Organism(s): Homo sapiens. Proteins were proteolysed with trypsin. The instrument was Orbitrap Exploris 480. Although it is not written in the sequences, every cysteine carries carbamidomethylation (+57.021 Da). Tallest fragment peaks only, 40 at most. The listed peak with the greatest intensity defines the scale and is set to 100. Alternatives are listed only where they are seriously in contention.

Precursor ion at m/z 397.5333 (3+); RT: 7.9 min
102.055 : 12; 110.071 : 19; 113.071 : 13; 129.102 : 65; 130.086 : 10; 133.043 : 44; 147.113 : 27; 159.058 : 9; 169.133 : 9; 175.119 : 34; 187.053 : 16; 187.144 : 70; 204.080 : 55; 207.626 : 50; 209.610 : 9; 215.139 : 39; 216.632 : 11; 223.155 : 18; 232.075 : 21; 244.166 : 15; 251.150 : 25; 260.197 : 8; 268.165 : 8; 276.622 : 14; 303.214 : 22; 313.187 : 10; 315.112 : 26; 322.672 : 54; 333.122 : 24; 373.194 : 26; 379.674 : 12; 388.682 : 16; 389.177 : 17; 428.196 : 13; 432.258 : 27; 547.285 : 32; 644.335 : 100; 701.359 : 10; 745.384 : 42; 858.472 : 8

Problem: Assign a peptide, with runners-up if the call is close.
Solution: CATITPDEKR (0.99)

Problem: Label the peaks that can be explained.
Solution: E immonium (102.055), a1 (133.043), y1 (175.119), int(TI-28) (187.144), a2 (204.080), y3-18(2+) (207.626), int(TI) (215.139), y3(2+) (216.632), b2 (232.075), y2 (303.214), b3-18 (315.112), y5(2+) (322.672), b3 (333.122), y6(2+) (373.194), b4-18 (428.196), y3 (432.258), y4 (547.285), y5 (644.335), y6 (745.384), y7 (858.472)

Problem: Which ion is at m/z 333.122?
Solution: The identity of the m/z 333.122 peak is b3: the first 3 residues (CAT), charge 1+.

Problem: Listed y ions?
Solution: y1, y2, y3, y4, y5, y6 and y7.